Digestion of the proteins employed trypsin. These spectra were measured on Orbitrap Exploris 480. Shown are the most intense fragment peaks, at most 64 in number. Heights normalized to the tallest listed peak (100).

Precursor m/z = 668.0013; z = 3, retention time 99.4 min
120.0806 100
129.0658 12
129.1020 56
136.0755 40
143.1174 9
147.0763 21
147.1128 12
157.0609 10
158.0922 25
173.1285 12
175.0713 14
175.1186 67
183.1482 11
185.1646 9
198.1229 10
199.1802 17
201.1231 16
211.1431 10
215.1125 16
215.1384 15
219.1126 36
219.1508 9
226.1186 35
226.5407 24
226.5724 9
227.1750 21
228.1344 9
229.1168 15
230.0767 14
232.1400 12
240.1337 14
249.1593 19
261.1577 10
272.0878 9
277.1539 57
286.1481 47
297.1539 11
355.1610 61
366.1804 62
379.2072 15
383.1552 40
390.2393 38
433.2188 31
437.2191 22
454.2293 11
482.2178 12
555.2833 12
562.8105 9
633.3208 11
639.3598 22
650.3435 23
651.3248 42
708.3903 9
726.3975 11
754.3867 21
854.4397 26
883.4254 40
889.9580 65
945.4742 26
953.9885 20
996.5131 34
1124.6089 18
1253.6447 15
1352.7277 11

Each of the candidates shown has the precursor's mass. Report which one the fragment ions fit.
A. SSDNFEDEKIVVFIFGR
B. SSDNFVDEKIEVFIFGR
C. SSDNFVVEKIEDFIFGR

SSDNFVVEKIEDFIFGR, listed as C. Matched b and y ions per candidate: 6 for A, 7 for B and 13 for C.

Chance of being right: 0.99
Annotated peaks: 120.08 Imm-F | 147.08 a2 | 157.06 b2-H2O | 158.09 y1-NH3 | 175.07 b2 | 175.12 y1 | 215.11 y2-NH3 | 232.14 y2 | 272.09 b3-H2O | 379.21 y3 | 562.81 y9^2 | 639.36 y5 | 726.40 y12^2 | 754.39 y6 | 883.43 y7 | 996.51 y8 | 1124.61 y9 | 1253.64 y10 | 1352.73 y11